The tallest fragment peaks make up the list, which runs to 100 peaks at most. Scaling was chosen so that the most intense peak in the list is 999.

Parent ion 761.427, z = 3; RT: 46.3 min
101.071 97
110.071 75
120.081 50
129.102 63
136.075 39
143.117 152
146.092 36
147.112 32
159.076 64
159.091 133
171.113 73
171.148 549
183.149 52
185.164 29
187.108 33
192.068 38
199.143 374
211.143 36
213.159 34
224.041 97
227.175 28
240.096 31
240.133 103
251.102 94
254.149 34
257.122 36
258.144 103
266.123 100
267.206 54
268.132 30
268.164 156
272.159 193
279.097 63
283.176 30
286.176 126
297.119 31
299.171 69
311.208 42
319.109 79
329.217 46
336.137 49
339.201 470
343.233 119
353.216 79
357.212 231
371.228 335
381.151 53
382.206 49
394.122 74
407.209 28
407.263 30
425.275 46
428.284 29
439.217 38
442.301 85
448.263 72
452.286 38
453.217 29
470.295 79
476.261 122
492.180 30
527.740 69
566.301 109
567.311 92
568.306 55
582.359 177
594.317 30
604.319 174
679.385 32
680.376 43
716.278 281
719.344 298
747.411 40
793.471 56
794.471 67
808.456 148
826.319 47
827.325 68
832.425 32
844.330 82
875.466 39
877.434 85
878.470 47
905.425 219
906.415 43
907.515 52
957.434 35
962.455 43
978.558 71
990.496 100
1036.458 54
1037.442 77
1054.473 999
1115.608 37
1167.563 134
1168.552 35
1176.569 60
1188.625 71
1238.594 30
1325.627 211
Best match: AVQQGIVLTAWHAVPEPGPIAK
Assignment confidence: 90%
Calculated monoisotopic mass: 2281.2583 Da | Matched intensity: 12% | Bonds covered: 9 of 21
Fragment annotation: 101.071 [immonium Q], 110.071 [immonium H], 129.102 [y1-H2O], 143.117 [a2], 147.112 [y1], 159.091 [immonium W], 171.113 [b2], 299.171 [b3], 428.284 [y4], 582.359 [y6], 679.385 [b7-NH3], 808.456 [y8], 907.515 [y9], 978.558 [y10], 1115.608 [y11]

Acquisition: Proteolysis: trypsin. The data come from Q Exactive HF.